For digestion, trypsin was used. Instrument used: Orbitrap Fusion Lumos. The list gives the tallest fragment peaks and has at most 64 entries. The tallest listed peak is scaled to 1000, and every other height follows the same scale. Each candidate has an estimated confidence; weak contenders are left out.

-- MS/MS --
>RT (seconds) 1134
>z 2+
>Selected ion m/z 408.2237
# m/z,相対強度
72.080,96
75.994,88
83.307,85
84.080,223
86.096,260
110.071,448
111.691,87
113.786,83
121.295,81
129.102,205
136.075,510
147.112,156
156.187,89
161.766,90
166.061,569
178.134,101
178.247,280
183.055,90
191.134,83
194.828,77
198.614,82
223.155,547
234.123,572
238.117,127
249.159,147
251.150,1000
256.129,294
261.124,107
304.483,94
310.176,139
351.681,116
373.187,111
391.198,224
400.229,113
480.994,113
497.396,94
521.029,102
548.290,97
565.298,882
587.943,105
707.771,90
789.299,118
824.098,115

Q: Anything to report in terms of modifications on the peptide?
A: No modifications to list.

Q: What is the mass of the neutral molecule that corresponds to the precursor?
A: 814.433 Da [(m/z − 1.00728) × 2].

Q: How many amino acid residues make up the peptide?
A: Length: 7 residues.

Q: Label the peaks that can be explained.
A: y1+ at 147.112, y2+ at 310.176, y5+ at 565.298, y6++ at 351.681, b2+ at 251.150, y1-H2O+ at 129.102, a2+ at 223.155, internal PGT-H2O at 238.117, internal PGT at 256.129, K-NH3 immonium at 84.080, L/I immonium at 86.096, H immonium at 110.071, Y immonium at 136.075

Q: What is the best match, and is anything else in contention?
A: LHPGTYK [90%]

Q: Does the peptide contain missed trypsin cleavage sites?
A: No.

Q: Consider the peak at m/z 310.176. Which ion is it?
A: m/z 310.176 is identified as y2+, representing the last 2 residues (YK), charge 1+.

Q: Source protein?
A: Peptidase (CLI71_03815, A0A2A6EGU5), residues 897 to 903 (not unique: other genes encoding it, 13).